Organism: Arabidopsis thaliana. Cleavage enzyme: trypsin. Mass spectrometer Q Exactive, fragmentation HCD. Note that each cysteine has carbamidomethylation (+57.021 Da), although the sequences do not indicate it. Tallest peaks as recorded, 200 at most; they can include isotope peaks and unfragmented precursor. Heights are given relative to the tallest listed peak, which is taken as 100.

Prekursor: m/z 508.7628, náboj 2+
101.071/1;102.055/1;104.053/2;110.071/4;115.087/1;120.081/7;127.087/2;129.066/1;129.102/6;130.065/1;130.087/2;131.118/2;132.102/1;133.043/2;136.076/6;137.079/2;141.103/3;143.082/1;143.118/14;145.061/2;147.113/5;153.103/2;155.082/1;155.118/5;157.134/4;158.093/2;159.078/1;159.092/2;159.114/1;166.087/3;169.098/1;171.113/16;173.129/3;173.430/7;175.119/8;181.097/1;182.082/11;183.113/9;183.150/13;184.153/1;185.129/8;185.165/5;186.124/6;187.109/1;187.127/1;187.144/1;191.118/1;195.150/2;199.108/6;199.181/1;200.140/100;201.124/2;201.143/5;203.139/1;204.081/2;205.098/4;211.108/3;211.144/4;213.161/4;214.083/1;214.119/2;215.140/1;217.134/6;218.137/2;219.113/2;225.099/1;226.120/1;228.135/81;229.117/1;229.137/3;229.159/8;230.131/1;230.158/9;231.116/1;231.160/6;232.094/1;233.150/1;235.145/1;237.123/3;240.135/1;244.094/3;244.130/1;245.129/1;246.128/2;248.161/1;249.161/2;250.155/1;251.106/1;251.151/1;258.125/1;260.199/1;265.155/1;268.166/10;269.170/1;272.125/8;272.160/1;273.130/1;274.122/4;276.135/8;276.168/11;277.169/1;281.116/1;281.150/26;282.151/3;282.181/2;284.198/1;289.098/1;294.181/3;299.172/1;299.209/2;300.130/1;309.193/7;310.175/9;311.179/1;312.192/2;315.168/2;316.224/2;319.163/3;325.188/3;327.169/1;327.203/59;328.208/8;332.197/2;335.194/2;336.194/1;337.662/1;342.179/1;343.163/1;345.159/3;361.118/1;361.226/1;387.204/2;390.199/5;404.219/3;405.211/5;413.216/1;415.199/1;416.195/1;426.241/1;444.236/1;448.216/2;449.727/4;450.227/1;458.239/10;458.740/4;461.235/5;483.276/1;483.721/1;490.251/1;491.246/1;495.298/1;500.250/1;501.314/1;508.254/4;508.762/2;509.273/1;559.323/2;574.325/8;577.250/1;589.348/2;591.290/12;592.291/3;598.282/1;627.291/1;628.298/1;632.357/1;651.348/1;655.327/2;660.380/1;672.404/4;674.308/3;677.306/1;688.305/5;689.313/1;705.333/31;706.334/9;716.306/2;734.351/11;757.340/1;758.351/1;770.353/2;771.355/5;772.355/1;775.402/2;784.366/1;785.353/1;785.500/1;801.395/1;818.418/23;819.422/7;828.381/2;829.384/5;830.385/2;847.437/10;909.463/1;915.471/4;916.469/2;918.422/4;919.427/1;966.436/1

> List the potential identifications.
TPLNWETR - very strong

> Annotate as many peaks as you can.
y5: 705.333
y6: 818.418
a2: 171.113
y4: 591.290
y2: 276.168
y7++: 458.239
y5 isotope: 706.334
y1: 175.119
y6 isotope: 819.422
b2: 199.108
y5-NH3: 688.305
y3: 405.211
y7: 915.471
y7++ isotope: 458.740
y7-NH3++: 449.727
b3-H2O: 294.181
y4 isotope: 592.291
b3: 312.192
y7 isotope: 916.469
W immonium: 159.092
prec++: 508.762
y1-NH3: 158.093
y3-H2O: 387.204
y6-NH3: 801.395
E immonium: 102.055
y5-NH3 isotope: 689.313
prec-NH3++: 500.250
a3: 284.198
y7-NH3++ isotope: 450.227
y2 isotope: 277.169
b2-H2O: 181.097

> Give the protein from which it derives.
Probable inactive receptor kinase At3g02880 (At3g02880, Q9M8T0), residues 438 to 445.

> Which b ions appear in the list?
b2 and b3.